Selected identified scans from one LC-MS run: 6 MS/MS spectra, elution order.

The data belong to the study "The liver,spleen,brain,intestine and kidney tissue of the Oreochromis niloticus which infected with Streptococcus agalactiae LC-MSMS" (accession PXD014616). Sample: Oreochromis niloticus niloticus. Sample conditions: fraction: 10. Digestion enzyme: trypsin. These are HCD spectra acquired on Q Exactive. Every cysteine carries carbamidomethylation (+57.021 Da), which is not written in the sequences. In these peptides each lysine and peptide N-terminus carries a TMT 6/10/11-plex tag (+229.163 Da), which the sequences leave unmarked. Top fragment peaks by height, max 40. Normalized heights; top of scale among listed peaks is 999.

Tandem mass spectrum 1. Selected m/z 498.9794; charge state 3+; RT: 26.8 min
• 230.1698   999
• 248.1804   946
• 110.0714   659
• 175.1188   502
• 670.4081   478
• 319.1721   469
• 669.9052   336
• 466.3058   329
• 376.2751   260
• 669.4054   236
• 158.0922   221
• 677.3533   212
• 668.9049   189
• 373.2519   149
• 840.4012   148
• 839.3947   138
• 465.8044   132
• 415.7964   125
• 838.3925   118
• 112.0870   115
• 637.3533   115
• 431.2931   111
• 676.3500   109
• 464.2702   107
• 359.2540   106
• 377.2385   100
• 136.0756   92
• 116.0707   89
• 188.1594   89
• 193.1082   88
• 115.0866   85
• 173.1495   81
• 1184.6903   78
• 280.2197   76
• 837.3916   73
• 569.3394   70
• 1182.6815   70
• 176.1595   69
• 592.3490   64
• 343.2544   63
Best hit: KGTITCK
P(correct): 0.90
Matched peaks: 230.1698 is cleaved tag, 359.2540 is y1-NH3, 373.2519 is b3^2+, 376.2751 is y1, 637.3533 is y3

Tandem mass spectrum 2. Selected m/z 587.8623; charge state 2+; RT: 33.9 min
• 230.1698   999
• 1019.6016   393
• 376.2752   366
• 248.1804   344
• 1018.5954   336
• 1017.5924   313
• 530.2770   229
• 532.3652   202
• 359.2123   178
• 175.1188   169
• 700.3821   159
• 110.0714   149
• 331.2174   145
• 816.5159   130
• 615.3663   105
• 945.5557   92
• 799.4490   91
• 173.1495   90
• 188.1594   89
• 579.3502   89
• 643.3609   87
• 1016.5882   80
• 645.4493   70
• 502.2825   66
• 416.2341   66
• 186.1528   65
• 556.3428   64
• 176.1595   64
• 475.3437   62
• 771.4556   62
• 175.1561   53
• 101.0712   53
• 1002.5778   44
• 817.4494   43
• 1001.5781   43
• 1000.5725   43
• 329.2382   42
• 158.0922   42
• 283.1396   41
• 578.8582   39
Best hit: EGNLGVK
P(correct): 0.99
Matched peaks: 230.1698 is cleaved tag, 331.2174 is a1, 359.2123 is b1, 376.2752 is y1, 416.2341 is b2, 475.3437 is y2, 502.2825 is a3, 530.2770 is b3, 532.3652 is y3, 578.8582 is precursor-H2O^2+, 579.3502 is precursor-NH3^2+, 615.3663 is a4, 643.3609 is b4, 645.4493 is y4, 700.3821 is b5, 771.4556 is a6, 799.4490 is b6, 816.5159 is y6

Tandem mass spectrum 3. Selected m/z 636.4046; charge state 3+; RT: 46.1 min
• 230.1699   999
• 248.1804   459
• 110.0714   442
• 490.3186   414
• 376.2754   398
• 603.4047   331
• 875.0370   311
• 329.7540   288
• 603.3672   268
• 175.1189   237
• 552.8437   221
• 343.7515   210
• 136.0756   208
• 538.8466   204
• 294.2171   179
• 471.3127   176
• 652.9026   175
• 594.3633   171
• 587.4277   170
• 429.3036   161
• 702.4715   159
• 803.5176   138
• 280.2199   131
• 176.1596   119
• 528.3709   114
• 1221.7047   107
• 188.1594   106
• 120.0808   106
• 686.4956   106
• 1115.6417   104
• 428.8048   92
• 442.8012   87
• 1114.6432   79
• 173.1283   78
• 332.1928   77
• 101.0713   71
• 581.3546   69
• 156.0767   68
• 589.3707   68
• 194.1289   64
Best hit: KVPTGYTVINK
P(correct): 0.99
Matched peaks: 136.0756 is immonium Y, 230.1699 is cleaved tag, 294.2171 is b1^2+, 343.7515 is b2^2+, 376.2754 is y1, 442.8012 is b4^2+, 471.3127 is b5^2+, 490.3186 is y2, 552.8437 is b6^2+, 587.4277 is b1, 594.3633 is b7-H2O^2+, 603.3672 is b7^2+, 603.4047 is y3, 652.9026 is b8^2+, 686.4956 is b2, 702.4715 is y4, 803.5176 is y5, 1221.7047 is y9

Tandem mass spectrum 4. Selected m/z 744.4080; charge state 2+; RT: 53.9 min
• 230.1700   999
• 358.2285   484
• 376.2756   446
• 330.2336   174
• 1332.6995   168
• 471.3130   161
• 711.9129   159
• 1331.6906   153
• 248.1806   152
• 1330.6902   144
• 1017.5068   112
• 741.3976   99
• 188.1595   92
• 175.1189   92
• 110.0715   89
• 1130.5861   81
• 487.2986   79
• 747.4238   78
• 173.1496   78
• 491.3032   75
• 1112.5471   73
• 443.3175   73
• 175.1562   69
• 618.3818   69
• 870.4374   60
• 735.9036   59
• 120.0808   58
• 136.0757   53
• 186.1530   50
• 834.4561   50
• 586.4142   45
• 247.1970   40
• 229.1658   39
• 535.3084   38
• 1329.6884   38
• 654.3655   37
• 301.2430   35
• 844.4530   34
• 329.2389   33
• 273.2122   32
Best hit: QIFESYDK
P(correct): 0.99
Matched peaks: 120.0808 is immonium F, 136.0757 is immonium Y, 230.1700 is cleaved tag, 330.2336 is a1, 358.2285 is b1, 376.2756 is y1, 443.3175 is a2, 471.3130 is b2, 491.3032 is y2, 618.3818 is b3, 654.3655 is y3, 735.9036 is precursor-NH3^2+, 741.3976 is y4, 747.4238 is b4, 834.4561 is b5, 870.4374 is y5, 1017.5068 is y6, 1112.5471 is b7, 1130.5861 is y7

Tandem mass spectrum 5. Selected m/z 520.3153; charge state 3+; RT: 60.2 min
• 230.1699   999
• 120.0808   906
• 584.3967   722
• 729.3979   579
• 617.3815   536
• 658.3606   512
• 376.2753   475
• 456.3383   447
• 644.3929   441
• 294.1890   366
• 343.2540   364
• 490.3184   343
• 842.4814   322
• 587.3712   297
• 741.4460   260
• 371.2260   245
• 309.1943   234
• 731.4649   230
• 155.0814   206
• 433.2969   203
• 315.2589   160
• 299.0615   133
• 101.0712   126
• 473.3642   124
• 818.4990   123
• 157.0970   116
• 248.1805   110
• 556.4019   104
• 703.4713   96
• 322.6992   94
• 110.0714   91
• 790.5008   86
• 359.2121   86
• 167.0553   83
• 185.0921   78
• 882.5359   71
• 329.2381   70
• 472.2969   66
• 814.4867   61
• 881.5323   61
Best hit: ILQFSPGPNK
P(correct): 0.99
Matched peaks: 101.0712 is immonium Q, 120.0808 is immonium F, 155.0814 is PG internal, 157.0970 is SP-CO internal, 185.0921 is SP internal, 230.1699 is cleaved tag, 294.1890 is y3^2+, 315.2589 is a1, 322.6992 is y4^2+, 343.2540 is b1, 371.2260 is y5^2+, 376.2753 is y1, 456.3383 is b2, 490.3184 is y2, 556.4019 is a3, 584.3967 is b3, 587.3712 is y3, 644.3929 is y4, 703.4713 is a4, 731.4649 is b4, 741.4460 is y5, 790.5008 is a5, 818.4990 is b5

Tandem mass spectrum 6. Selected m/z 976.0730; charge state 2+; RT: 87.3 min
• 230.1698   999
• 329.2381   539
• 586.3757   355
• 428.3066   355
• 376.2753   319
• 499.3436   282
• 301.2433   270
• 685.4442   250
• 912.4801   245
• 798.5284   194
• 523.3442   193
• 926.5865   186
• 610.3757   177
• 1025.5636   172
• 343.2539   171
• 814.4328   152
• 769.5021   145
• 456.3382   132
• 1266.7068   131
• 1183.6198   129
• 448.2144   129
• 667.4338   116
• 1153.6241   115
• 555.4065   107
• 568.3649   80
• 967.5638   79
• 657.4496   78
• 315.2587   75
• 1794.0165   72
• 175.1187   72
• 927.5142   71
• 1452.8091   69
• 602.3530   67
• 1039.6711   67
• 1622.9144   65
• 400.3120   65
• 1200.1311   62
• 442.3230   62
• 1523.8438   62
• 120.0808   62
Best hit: VVASVLQLGNMSFK
P(correct): 0.99
Matched peaks: 120.0808 is immonium F, 230.1698 is cleaved tag, 301.2433 is a1, 329.2381 is b1, 376.2753 is y1, 400.3120 is a2, 428.3066 is b2, 499.3436 is b3, 523.3442 is y2, 568.3649 is b4-H2O, 586.3757 is b4, 610.3757 is y3, 657.4496 is a5, 667.4338 is b5-H2O, 685.4442 is b5, 798.5284 is b6, 912.4801 is y6, 926.5865 is b7, 967.5638 is precursor-NH3^2+, 1025.5636 is y7, 1039.6711 is b8, 1153.6241 is y8, 1266.7068 is y9, 1452.8091 is y11, 1523.8438 is y12, 1622.9144 is y13